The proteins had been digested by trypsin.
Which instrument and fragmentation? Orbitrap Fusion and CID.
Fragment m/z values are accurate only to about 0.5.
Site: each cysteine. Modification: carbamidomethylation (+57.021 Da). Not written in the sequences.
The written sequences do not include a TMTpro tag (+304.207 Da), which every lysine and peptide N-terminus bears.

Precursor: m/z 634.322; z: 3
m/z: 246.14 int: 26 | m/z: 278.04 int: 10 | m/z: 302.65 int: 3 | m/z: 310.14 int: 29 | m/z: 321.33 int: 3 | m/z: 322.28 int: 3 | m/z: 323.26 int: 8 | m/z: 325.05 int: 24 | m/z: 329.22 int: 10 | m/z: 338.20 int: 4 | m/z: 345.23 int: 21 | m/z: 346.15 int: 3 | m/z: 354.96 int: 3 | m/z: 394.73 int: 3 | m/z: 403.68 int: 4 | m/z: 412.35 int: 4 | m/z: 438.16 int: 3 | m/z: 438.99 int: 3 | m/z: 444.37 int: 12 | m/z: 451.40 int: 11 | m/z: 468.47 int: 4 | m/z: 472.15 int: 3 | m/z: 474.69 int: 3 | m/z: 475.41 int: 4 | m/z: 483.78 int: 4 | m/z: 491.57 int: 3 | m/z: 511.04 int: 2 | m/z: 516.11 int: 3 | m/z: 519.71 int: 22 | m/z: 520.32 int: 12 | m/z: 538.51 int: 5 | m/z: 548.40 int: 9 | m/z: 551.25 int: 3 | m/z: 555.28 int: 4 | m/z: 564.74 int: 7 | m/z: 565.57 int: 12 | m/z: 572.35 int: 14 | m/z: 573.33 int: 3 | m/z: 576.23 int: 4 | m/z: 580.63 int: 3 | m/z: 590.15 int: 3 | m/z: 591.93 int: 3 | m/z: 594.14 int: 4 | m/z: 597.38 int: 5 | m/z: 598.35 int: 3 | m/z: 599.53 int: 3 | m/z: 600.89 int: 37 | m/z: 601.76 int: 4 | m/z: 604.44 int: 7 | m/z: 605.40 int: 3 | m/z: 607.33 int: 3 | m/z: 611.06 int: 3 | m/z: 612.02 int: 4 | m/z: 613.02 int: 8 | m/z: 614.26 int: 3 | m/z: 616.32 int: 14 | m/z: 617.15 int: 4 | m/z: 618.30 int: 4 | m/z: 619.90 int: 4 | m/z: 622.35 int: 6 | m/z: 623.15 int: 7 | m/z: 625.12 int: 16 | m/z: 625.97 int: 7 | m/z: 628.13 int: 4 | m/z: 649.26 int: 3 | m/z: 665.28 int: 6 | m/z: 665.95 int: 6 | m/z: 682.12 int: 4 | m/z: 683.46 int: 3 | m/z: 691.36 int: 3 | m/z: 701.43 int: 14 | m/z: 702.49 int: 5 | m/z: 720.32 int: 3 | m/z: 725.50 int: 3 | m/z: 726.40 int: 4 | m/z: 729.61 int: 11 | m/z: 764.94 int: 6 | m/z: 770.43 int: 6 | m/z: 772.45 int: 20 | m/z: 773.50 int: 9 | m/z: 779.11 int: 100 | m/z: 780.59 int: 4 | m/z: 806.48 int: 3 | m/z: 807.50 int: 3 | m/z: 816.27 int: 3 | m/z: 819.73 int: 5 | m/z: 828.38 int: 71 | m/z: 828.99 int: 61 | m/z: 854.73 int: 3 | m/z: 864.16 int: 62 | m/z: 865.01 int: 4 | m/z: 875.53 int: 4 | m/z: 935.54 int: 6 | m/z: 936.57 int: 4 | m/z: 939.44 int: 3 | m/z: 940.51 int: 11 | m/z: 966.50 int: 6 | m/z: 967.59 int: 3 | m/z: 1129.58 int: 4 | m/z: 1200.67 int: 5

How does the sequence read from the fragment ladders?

Precursor at m/z 634.322 and 3+, hence neutral mass 1899.944 Da.

The y-ion series, read from the C-terminus, with a start of 19.018 (water plus a proton):
y2 246.14: +227.12 = maybe A + R, or L/I + N, or Q + V; order not shown
y3 345.23: +99.09 = V
y4 444.37: +99.14 = V
y5 572.35: +127.98 = Q
y6 701.43: +129.08 = E
y7 772.45: +71.02 = A
y8 935.54: +163.09 = Y
How far from the last y ion to MH+? 965.41 = unidentified residues

Reading from the N-terminal end, the b series starts at a proton (1.007):
b2 475.41: +474.40 = maybe A + V, or G + L/I, after taking off the terminal +304.21; order not shown
b3 604.44: +129.03 = E
b4 691.36: +86.92 = S
b5 806.48: +115.12 = D
b6 966.50: +160.02 = C(+57.02)
b7 1129.58: +163.08 = Y

These singly charged ions give only part of the sequence: [474.40 Da]ESDCYAEQVV[227.12 Da].

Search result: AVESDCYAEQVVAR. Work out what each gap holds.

474.40 = (tmtpro)-AV (calculated 474.313)
227.12 = AR (calculated 227.138)
Total: 1899.932 Da calculated, 1899.944 Da from the precursor.

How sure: confident
Identified fragments: 246.14 [y2 +AR] | 345.23 [y3 +V] | 444.37 [y4 +V] | 572.35 [y5 +Q] | 701.43 [y6 +E] | 772.45 [y7 +A] | 935.54 [y8 +Y] | 548.40 [y9^2 +C] | 649.26 [y11^2 +SD] | 475.41 [b2 +AV] | 604.44 [b3 +E] | 691.36 [b4 +S] | 806.48 [b5 +D] | 966.50 [b6 +C] | 1129.58 [b7 +Y] | 565.57 [b7^2] | 600.89 [b8^2 +A] | 729.61 [b10^2 +EQ] | 779.11 [b11^2 +V] | 828.38 [b12^2 +V] | 864.16 [b13^2 +A] | 573.33 [y5+i] | 605.40 [b3+i] | 702.49 [y6+i] | 773.50 [y7+i] | 936.57 [y8+i] | 967.59 [b6+i]